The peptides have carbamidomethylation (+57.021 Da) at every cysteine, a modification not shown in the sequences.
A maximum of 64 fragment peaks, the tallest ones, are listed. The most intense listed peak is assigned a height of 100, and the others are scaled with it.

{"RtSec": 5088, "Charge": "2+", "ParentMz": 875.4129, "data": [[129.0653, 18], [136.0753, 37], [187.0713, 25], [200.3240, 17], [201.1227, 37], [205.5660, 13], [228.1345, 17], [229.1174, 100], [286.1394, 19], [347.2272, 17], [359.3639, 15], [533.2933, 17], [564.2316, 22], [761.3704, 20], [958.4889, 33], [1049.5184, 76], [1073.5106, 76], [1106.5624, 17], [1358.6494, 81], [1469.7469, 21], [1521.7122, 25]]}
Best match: VEYN(+0.98)GLDYYVGETVK
Confidence in the match: 98%
Modified residues: deamidation on N4; Calculated monoisotopic mass: 1748.8145 Da; Precursor error: -1.9 ppm; Share of listed intensity explained: 70%; Cleavages seen: 7 of 14; Precursor neutral mass: 1748.811 Da
Ion assignments: 229.12 (b2), 1358.65 (y12), 1073.51 (y9), 136.08 (immonium Y), 201.12 (a2), 958.49 (y8), 187.07 (int(GE)), 1521.71 (y13), 564.23 (b5), 286.14 (int(N(+0.98)GL)), 533.29 (y5), 347.23 (y3)

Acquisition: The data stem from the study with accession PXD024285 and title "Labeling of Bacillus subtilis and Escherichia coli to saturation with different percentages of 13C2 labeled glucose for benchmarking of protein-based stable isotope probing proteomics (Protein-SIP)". Species in the dataset: Escherichia coli and Bacillus subtilis subsp. subtilis 6051-HGW. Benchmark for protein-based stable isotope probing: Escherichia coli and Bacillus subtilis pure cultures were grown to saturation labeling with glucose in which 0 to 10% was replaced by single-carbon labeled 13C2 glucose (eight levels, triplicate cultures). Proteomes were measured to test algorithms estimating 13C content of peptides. Conditions of this sample: strain: ATCC 6051; material: cells; medium: Bacillus minimal medium with glucose; treatment: glucose-2-13C labeling; dose: 0% 13C2 glucose (natural abundance). Protein digestion was performed with trypsin. The fragmentation method was HCD, and the measurements were made on Q Exactive Plus.